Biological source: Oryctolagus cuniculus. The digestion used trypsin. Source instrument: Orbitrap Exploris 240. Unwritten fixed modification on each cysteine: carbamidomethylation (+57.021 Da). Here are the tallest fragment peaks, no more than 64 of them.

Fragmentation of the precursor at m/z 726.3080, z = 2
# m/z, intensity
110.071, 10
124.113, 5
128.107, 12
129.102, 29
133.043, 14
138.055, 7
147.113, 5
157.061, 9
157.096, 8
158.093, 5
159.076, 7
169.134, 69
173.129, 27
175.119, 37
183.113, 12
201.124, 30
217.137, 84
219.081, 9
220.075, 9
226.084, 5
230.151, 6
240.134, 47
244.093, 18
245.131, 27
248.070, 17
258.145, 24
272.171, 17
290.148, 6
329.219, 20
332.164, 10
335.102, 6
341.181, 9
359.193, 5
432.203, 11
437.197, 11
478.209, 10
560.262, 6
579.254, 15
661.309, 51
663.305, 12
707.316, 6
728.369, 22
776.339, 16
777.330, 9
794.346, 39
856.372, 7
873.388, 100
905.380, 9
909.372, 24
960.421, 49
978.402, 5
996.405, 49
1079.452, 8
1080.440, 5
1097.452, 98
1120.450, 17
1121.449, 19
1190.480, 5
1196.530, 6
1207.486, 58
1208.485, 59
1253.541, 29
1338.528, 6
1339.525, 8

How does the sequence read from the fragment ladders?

The 2+ precursor ion, m/z 726.3080, has neutral mass 1450.601 Da.

The y series goes from the C-terminus, and its starting value is water plus a proton (19.018):
y1 175.119: +156.101 = R
y2 272.171: +97.052 = P
y3 432.203: +160.032 = C(+57.02)
y4 560.262: +128.059 = Q
y5 661.309: +101.047 = T
y6 776.339: +115.030 = D
y7 873.388: +97.049 = P
y8 960.421: +87.033 = S
y9 1120.450: +160.029 = C(+57.02)
y10 1207.486: +87.036 = S
y11 1338.528: +131.042 = M
MH+ minus the last y ion: 113.08 = L/I

b ladder as read from the N-terminus, with a proton (1.007) as the base:
b2 245.131: +244.124 = perhaps F + P, or L/I + M (order unknown)
b3 332.164: +87.033 = S

The peptide comes out as IMSCSPDTQCPR, calculated mass 1450.600 Da. The mass differences alone cannot distinguish L from I.

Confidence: almost certain
Annotated peaks:
* 175.119 = y1
* 272.171 = y2
* 432.203 = y3
* 560.262 = y4
* 661.309 = y5
* 776.339 = y6
* 873.388 = y7
* 437.197 = y7(2+)
* 960.421 = y8
* 1120.450 = y9
* 1207.486 = y10
* 1338.528 = y11
* 245.131 = b2
* 332.164 = b3
* 158.093 = y1-NH3
* 217.137 = a2
* 335.102 = internal SCS
* 133.043 = imm(C(cam))
* 1121.449 = y9 isotope
* 1208.485 = y10 isotope
* 1339.525 = y11 isotope